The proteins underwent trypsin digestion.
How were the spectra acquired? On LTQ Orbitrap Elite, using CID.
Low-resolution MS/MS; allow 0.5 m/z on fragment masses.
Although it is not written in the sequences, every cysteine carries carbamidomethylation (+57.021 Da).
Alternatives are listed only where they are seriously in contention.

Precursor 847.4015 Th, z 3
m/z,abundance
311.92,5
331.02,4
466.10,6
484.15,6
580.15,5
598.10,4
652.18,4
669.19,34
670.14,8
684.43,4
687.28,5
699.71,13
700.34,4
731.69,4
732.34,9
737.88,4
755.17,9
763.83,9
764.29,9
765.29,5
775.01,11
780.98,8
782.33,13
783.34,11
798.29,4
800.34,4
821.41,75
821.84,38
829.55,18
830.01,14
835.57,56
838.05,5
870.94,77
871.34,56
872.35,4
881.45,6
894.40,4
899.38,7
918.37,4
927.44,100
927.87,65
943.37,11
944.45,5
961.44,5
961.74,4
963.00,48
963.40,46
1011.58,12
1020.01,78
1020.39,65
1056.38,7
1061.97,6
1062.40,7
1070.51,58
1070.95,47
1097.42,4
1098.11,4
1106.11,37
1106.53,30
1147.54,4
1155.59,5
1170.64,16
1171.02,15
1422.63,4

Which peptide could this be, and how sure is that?
- EAEATNALVDQGADVITCHVDSPK, confident

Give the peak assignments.
331.02: y3, 943.37: y8, 1056.38: y9, 1155.59: y10, 699.71: y13++, 763.83: y14++, 821.41: y15++, 870.94: y16++, 927.44: y17++, 963.00: y18++, 1020.01: y19++, 1070.51: y20++, 1106.11: y21++, 737.88: y21+++, 1170.64: y22++, 687.28: b7, 800.34: b8, 899.38: b9, 484.15: b5-H2O, 669.19: b7-H2O, 782.33: b8-H2O, 881.45: b9-H2O, 684.43: b14-H2O++, 755.17: y14-H2O++ or y14-NH3++, 670.14: b7-H2O 13C, 944.45: y8 13C